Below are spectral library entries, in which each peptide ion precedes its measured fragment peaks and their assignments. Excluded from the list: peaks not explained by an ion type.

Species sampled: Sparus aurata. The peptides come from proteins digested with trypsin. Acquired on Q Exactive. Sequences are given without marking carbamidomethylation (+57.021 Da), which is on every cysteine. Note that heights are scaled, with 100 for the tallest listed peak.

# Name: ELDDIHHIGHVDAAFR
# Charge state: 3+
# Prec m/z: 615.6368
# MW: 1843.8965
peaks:
175.118 / 45.0 (y1)
215.138 / 100.0 (a2)
308.170 / 70.6 (internal-HIG)
464.259 / 60.0 (y4)
561.274 / 32.3 (y5-H2O)
561.789 / 56.6 (y10 2+)
579.285 / 83.3 (y5)
609.632 / 34.5 (precursor-H2O 3+)
609.966 / 42.8 (precursor-NH3 3+)
630.324 / 37.1 (y11 2+)
630.821 / 38.1 (y11 2+ isotope)
678.353 / 58.4 (y6)
801.887 / 43.4 (y14 2+)
872.429 / 86.1 (y8)
985.515 / 45.8 (y9)
//
Estimated confidence: very high